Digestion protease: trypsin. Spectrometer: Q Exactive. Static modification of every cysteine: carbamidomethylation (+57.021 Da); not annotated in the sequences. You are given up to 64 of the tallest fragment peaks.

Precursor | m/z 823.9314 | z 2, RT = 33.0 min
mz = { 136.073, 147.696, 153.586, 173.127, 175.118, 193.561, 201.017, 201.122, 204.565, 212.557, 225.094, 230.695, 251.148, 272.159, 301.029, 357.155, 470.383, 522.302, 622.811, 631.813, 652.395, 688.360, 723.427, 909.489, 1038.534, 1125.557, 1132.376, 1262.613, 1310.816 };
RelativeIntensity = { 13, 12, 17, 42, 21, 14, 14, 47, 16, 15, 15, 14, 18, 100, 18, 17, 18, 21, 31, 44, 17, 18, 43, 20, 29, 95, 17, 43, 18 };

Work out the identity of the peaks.
- y1, 175.12
- y6, 652.40
- y7, 723.43
- y9, 909.49
- y10, 1038.53
- y11, 1125.56
- y12, 1262.61
- y12^2+, 631.81
- y13^2+, 688.36
- b2, 201.12
- b3, 272.16
- b5, 522.30
- y12-18^2+, 622.81
- a2, 173.13
- internal IH, 251.15

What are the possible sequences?
TVAIHSEADAAGLHVR
Confidence: confident, 99%